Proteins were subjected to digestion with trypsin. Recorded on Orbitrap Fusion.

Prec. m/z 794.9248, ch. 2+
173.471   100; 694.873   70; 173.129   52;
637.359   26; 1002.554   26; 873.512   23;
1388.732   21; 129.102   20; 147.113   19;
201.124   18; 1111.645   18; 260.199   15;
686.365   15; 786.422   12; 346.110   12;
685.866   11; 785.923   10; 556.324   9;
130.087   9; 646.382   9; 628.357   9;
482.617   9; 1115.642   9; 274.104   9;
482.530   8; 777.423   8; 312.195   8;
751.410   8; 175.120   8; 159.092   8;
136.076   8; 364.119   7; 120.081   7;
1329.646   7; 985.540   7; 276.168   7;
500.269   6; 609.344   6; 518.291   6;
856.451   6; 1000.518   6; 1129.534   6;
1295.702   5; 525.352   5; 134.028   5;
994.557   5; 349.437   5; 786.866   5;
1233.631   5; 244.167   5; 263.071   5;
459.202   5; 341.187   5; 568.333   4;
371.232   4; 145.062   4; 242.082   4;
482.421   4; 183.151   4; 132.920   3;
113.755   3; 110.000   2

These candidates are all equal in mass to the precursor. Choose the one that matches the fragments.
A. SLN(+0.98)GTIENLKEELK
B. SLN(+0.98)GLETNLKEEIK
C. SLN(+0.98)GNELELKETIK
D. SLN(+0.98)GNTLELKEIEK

The peptide is SLN(+0.98)GTIENLKEELK (A).

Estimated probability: 99%
Annotation: 129.102 y1-18, 130.087 y1-17, 147.113 y1, 173.129 a2, 201.124 b2, 260.199 y2, 274.104 int N(+0.98)GT, 371.232 y3-18, 500.269 y4-18, 518.291 y4, 628.357 y11-18^2+, 637.359 y11^2+, 646.382 y5, 685.866 y12-18^2+, 686.365 y12-17^2+, 694.873 y12^2+, 751.410 y13^2+, 785.923 p-18^2+, 786.422 p-17^2+, 873.512 y7, 985.540 y8-17, 1002.554 y8, 1115.642 y9, 1329.646 b12, 1388.732 y12